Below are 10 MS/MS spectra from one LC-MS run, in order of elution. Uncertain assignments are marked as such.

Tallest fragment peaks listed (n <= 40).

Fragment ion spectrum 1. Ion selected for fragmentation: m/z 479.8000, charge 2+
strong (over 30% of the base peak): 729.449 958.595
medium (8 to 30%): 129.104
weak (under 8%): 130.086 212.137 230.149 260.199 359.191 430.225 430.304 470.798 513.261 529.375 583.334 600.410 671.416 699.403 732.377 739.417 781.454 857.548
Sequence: TKEAVAVLK
Chance of being right: 98%
Precursor mass error: -0.5 ppm; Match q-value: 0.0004; Order not shown by the fragments: A6-V7, L8-K9
What each peak is: 958.595 = p | 729.449 = y7 | 129.104 = y1-H2O | 230.149 = b2 | 600.410 = y6 | 699.403 = b7 | 359.191 = b3 | 857.548 = y8 | 260.199 = y2 | 212.137 = b2-H2O | 470.798 = p-H2O++ | 529.375 = y5 | 430.304 = y4 | 130.086 = y1-NH3 | 430.225 = b4

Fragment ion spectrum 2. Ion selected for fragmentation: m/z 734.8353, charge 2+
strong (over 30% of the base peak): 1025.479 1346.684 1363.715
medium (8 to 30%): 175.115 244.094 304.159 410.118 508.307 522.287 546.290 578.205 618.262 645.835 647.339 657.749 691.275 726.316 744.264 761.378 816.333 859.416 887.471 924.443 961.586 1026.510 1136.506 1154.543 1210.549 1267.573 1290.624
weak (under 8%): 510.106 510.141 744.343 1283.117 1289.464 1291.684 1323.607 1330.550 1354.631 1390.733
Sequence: NSGGQTYNTIEER
Chance of being right: 99%
Precursor mass error: -2.0 ppm; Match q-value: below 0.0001; Order not shown by the fragments: G4-Q5, I10-E11, E12-R13
What each peak is: 1025.479 = y8 | 761.378 = y6 | 924.443 = y7 | 691.275 = b7-NH3 | 726.316 = p-NH3++ | 1267.573 = y11 | 546.290 = y4 | 304.159 = y2 | 647.339 = y5 | 1136.506 = y9-NH3 | 1210.549 = y10 | 744.343 = y6-NH3 | 1354.631 = y12

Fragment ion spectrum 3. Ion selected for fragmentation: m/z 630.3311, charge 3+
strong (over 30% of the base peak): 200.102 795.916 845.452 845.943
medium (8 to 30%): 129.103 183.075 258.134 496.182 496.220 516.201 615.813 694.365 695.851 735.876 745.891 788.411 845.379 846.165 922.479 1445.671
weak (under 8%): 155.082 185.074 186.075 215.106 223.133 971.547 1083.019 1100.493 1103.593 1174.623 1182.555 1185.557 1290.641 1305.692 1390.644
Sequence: AQVTVTDADNKVIMQQK
Chance of being right: 90%
Precursor mass error: -0.5 ppm; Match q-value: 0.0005; Order not shown by the fragments: A1-Q2, T4-V5, T6-D7, D9-K17
What each peak is: 795.916 = y14++ | 845.452 = y15++ | 200.102 = b2 | 129.103 = y1-H2O | 183.075 = b2-NH3 | 695.851 = y12++ | 971.547 = y8-NH3 | 1103.593 = y9 | 1174.623 = y10

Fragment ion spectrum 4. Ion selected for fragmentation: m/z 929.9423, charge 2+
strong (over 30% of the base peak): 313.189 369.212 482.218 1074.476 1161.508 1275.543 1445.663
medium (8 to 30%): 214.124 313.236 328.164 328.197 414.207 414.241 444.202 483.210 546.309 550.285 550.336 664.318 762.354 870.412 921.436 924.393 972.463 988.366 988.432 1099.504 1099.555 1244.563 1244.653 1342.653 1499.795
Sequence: VNVTGLNSSNIDYFC(cam)R
Chance of being right: 90%
Precursor mass error: +1.1 ppm; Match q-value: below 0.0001; Order not shown by the fragments: V1-V3, G5-L6, S9-I11, D12-Y13, F14-R16
What each peak is: 1275.543 = y10 | 1445.663 = y12 | 482.218 = y3 | 313.189 = b3 | 1074.476 = y8 | 1161.508 = y9 | 414.241 = b4 | 921.436 = p-NH3++ | 1099.555 = b11

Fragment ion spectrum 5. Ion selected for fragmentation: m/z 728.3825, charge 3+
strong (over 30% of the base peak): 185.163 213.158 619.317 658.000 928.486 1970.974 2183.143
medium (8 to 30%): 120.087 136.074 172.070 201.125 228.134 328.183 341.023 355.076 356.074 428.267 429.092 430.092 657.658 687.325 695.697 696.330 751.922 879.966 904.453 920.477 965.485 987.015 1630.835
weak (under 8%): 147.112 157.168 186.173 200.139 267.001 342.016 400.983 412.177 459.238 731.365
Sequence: VIDPQELVKQEIEDESRR
Chance of being right: 90%
Precursor mass error: +1.2 ppm; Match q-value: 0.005; Order not shown by the fragments: V1-I2, E6-E11, I12-R18
What each peak is: 928.486 = y15++ | 1970.974 = y16 | 619.317 = y15+++ | 185.163 = a2 | 213.158 = b2 | 328.183 = b3 | 1630.835 = y13 | 879.966 = y14++ | 904.453 = y7

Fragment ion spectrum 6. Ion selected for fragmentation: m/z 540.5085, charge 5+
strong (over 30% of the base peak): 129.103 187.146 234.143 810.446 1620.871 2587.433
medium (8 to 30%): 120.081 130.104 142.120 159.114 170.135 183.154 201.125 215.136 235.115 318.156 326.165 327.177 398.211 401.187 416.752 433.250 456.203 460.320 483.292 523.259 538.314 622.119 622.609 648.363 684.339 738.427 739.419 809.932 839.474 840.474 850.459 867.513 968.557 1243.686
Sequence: LTSRPGLNLKPIDFESVKQDLISK
Chance of being right: 60%
What each peak is: 129.103 = y1-H2O | 187.146 = a2 | 234.143 = y2 | 839.474 = b8 | 120.081 = imm. F | 215.136 = b2 | 460.320 = y4 | 809.932 = y14++

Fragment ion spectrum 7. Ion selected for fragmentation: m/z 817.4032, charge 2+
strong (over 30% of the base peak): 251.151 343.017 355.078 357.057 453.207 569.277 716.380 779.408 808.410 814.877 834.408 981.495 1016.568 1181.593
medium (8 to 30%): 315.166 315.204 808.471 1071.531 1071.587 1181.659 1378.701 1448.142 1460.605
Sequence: SDLHSLFTVAQEMR
Chance of being right: 90%
Precursor mass error: -0.7 ppm; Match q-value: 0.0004; Order not shown by the fragments: S1-D2, L3-H4, S5-L6, T8-A10, Q11-R14
What each peak is: 808.410 = p-H2O++ | 981.495 = y8 | 1181.593 = y10 | 834.408 = y7 | 453.207 = b4 | 716.380 = y12++ | 251.151 = int(LH) | 1071.531 = b10

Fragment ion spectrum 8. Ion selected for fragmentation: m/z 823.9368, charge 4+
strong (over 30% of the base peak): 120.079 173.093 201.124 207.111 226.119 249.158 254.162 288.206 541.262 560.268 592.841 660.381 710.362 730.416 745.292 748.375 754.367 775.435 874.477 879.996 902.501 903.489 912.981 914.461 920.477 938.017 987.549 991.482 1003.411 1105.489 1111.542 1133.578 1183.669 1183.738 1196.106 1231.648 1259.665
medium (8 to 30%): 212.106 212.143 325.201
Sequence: TATGSDKLKPSDAFDGLYNKPVLVDQFIPR
Chance of being right: 90%
Precursor mass error: +1.3 ppm; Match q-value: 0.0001; Order not shown by the fragments: T1-A2, T3-K9, P10-F14, G16-N19, P21-V22, Q26-R30
What each peak is: 1183.669 = y10 | 874.477 = y7 | 120.079 = imm. F | 879.996 = y15++ | 1196.106 = y21++ | 173.093 = b2 | 254.162 = y2-H2O | 660.381 = y5 | 710.362 = b14++ | 902.501 = b9 | 987.549 = y8 | 991.482 = b19++ | 1259.665 = b24++

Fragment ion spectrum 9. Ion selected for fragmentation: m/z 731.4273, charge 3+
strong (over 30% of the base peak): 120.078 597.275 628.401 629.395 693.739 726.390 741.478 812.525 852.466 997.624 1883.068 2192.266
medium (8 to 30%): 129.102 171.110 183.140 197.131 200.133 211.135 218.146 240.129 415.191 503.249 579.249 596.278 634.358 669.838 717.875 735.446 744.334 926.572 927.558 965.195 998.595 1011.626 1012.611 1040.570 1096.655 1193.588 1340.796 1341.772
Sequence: LPVDDALKPFVANAIAPIISK
Chance of being right: 90%
Precursor mass error: -0.7 ppm; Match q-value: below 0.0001; Order not shown by the fragments: L1-V3, D4-K8, P9-F10, V11-A12, A16-K21
What each peak is: 2192.266 = p | 120.078 = imm. F | 741.478 = y7 | 628.401 = y6 | 812.525 = y8 | 1883.068 = y18 | 726.390 = b14++ | 852.466 = b8 | 926.572 = y9 | 1340.796 = y13 | 129.102 = y1-H2O | 717.875 = b14-NH3++ | 1096.655 = y11

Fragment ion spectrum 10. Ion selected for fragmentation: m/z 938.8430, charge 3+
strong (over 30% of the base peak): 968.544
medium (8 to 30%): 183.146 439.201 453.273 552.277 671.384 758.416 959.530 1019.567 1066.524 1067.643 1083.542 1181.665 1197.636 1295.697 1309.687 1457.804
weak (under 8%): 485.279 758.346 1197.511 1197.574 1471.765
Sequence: GYFAIPQPEIIQNYLVPLSPSLQAR
Chance of being right: 90%
Precursor mass error: -1.6 ppm; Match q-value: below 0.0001; Order not shown by the fragments: G1-A4, P6-Q7, P8-Q12, Y14-V16, P17-L18, P20-R25
What each peak is: 968.544 = y9 | 439.201 = b4 | 552.277 = b5 | 453.273 = int(PEII) | 671.384 = y6 | 758.416 = y7 | 1019.567 = y18++ | 1457.804 = y13 | 1471.765 = b13

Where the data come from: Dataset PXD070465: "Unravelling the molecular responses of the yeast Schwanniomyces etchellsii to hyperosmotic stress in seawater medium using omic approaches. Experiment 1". Experimental condition: organism: Schwanniomyces etchellsii; strain: CECT 11406; material: yeast cells. Digest: trypsin. Which instrument? TripleTOF 6600+.